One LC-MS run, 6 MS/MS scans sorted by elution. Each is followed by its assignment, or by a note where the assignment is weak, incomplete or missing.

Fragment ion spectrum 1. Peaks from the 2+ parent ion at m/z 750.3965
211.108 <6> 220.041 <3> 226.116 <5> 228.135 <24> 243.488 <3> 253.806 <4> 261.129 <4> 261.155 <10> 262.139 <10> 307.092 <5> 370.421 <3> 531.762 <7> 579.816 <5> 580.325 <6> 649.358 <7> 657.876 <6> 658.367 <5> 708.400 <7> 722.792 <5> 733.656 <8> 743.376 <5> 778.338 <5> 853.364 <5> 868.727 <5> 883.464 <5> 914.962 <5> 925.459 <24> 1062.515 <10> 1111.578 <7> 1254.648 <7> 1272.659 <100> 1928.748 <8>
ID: VQPLHSTSLFENK (fairly high)
Formula: C67H106N18O21
Calculated monoisotopic mass: 1498.7780 Da
Bond coverage: 4 of 12
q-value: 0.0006
Labelled peaks: 211.108 is b2-NH3, 226.116 is internal-QP, 228.135 is b2, 261.155 is y2, 531.762 is y9++, 925.459 is y8, 1062.515 is y9, 1254.648 is y11-H2O, 1272.659 is y11

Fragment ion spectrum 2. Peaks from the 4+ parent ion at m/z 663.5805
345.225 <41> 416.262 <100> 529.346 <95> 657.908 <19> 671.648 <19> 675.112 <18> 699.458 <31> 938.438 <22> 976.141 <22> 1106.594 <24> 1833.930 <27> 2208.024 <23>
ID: SAYQAMQERHQSKDEYAVIAIGR (low)
Labelled peaks: 345.225 is y3, 416.262 is y4, 529.346 is y5, 699.458 is y7, 1106.594 is y10

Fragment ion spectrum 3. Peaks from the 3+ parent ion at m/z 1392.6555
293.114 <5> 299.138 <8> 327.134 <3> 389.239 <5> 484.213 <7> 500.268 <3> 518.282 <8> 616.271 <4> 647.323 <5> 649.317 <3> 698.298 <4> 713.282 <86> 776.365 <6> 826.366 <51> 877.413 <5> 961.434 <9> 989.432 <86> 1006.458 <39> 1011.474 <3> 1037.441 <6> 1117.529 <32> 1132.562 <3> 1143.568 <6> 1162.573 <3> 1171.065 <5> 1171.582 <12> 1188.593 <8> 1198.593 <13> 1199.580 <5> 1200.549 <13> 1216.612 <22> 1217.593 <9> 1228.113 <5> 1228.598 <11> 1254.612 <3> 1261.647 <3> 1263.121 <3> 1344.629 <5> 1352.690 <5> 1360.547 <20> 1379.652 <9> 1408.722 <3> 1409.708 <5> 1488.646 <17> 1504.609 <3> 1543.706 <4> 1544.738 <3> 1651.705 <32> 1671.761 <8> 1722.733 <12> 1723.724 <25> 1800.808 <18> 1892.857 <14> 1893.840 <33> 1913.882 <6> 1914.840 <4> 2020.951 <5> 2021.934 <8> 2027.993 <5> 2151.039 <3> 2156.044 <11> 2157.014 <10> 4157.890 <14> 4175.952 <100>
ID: none found

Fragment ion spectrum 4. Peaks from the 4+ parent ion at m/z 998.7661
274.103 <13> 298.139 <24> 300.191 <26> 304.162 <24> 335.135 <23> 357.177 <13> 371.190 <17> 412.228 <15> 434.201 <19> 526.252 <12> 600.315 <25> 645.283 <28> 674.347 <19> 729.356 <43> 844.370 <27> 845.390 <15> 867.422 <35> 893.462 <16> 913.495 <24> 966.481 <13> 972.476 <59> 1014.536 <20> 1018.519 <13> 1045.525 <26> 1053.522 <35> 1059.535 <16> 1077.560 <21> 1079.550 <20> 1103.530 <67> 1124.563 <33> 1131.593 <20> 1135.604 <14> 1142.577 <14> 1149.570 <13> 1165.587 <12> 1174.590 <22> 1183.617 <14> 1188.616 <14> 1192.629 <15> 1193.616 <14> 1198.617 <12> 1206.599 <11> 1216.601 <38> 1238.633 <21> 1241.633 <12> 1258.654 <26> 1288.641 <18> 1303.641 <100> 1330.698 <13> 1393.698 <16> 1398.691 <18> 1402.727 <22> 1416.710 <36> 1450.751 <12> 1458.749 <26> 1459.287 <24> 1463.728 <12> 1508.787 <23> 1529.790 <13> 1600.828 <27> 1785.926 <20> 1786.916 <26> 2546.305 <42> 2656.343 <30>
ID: unassigned

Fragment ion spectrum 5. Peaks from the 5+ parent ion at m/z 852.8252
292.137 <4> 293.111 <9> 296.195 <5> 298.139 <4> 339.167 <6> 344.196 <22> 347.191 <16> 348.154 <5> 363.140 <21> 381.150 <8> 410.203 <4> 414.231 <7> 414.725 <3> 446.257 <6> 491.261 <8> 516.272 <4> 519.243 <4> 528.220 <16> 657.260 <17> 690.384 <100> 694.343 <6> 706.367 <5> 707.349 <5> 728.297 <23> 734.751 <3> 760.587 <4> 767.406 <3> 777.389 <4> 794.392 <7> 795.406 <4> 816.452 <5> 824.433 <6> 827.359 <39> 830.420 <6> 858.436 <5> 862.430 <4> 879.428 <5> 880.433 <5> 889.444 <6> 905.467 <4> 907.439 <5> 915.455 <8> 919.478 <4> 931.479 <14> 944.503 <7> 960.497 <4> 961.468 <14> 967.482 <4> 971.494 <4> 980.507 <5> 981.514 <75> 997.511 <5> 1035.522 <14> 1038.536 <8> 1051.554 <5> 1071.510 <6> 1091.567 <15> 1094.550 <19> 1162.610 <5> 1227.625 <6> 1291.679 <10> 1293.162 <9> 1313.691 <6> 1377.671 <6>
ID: HDQFEAVYEEIADILFEAARREDVVYAVPGHPFVAEK (fairly high)
Formula: C195H287N49O59
Calculated monoisotopic mass: 4259.0964 Da
Bond coverage: 10 of 36
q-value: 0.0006
Labelled peaks: 292.137 is internal-PGH, 293.111 is internal-YE, 344.196 is internal-PFV, 347.191 is y3, 348.154 is internal-FEA, 363.140 is b3-H2O, 381.150 is b3, 414.231 is y7++, 446.257 is y4, 491.261 is y9++, 528.220 is b4, 657.260 is b5, 690.384 is y6, 728.297 is b6, 827.359 is b7, 981.514 is y9, 1291.679 is y23-H2O++

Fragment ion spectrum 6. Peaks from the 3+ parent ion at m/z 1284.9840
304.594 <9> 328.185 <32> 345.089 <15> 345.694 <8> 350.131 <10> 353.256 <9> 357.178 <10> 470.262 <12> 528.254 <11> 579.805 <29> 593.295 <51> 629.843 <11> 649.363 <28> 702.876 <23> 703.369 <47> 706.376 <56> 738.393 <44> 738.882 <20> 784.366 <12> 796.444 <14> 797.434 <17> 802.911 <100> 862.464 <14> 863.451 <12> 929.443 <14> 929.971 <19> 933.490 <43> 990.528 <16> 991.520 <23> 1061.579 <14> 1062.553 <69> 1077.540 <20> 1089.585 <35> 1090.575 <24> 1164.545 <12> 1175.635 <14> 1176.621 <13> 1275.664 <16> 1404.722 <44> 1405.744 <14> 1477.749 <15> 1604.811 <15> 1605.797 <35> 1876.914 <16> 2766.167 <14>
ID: unidentified

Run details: Proteomics-type runs of Bacillus samples. Sample conditions: organism: Bacillus sp. The enzyme used for digestion was trypsin.